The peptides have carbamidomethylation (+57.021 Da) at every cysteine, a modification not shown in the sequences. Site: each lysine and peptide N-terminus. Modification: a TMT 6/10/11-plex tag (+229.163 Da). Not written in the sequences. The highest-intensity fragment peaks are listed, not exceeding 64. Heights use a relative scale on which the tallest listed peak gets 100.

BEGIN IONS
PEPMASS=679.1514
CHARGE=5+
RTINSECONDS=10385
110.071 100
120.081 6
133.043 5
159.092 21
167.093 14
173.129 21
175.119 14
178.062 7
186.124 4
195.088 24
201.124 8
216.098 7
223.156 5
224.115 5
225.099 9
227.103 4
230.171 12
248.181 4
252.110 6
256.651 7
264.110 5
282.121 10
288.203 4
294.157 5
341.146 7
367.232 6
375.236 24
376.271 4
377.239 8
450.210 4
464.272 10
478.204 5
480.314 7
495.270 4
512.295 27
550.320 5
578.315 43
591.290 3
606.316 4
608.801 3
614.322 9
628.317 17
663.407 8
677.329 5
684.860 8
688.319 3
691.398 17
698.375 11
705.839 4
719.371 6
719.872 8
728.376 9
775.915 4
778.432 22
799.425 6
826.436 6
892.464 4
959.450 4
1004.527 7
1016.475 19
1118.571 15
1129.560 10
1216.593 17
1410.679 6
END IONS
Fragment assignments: y_1 +R 175.119 | y_2 +L 288.203 | y_3 +S 375.236 | y_4 +H 512.295 | y_4++ 256.651 | y_5 +W 698.375 | y_6 +T 799.425 | y_7 +C 959.450 | y_8 +G 1016.475 | y_9 +L 1129.560 | y_10 +S 1216.593 | y_10++ 608.801 | y_11++ +H 677.329 | y_12 +G 1410.679 | y_12++ 705.839 | b_1 +F 377.239 | b_2 +S 464.272 | b_3 +N 578.315 | b_4 +I 691.398 | b_5 +S 778.432 | b_7 +PE 1004.527 | b_8 +N 1118.571 | b_9++ +H 628.317 | b_10++ +I 684.860 | b_11++ +S 728.376 | b_14++ +LTN 892.464 | y_4-NH3 495.270 | b_11-H2O++ 719.371 | b_12-H2O++ 775.915 | b_13-H2O++ 826.436 | a_3 550.320 | a_4 663.407 | int(GH-CO) 167.093 | int(IS-CO) 173.129 | int(GH) 195.088 | int(IS) 201.124 | int(TN) 216.098 | int(NH-CO) 224.115 | int(HS) 225.099 | int(PE) 227.103 | int(NH) 252.110 | int(GHS-H2O) 264.110 | int(GHS) 282.121 | int(VGH) 294.157 | int(PEN) 341.146 | int(PENH) 478.204 | int(PENHI) 591.290 | imm. H 110.071 | imm. F 120.081 | imm. C(cam) 133.043 | imm. W 159.092 | intact tag 230.171 | b_11-H2O++ 13C 719.872
Sequences that fit: {"FSNISPENHISLTNVVGHSLGCTWHSLR": "confident"}
Chemical formula: C146[13C]4H232N43[15N]O44S
Monoisotopic mass: 3390.7094 Da
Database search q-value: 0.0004
Protein's organism: Mus musculus
Precursor neutral mass: 3390.721 Da
Residues the ladder does not order: P6-E7, L12-N14

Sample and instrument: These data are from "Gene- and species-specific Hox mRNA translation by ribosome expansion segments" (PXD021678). Species: Mus musculus. Experimental condition: strain: C3H/10T1/2; material: cell lysate; extract: 4xS1m aptamer RNA pulldown, RNase A eluate. Digestion enzyme: trypsin. Spectra were recorded on LTQ Orbitrap Elite using HCD fragmentation.